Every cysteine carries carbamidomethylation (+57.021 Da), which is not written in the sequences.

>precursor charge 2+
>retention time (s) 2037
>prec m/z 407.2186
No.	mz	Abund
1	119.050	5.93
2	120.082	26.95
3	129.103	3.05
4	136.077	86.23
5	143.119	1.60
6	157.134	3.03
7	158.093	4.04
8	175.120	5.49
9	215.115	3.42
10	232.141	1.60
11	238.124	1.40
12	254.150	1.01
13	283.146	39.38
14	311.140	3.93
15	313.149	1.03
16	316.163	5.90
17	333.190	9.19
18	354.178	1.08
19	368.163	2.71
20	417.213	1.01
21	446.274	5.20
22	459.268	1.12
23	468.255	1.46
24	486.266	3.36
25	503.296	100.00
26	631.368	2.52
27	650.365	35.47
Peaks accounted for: y_1 at 175.120 | y_2 at 232.141 | y_3 at 333.190 | y_4 at 446.274 | y_5 at 503.296 | y_6 at 650.365 | b_2 at 311.140 | b_3 at 368.163 | y_1-NH3 at 158.093 | y_2-NH3 at 215.115 | y_3-NH3 at 316.163 | y_5-NH3 at 486.266 | a_2 at 283.146 | immonium F at 120.082 | immonium Y at 136.077
Plausible peptides:
1. YFGLTGR	high, 99%
Formula: C38H56N10O10
Precursor error: +5.6 ppm
Share of listed intensity explained: 93%
Organism: Homo sapiens
Stretches of unproven order: none

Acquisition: Sampled organism(s): Homo sapiens. Fragmented using HCD.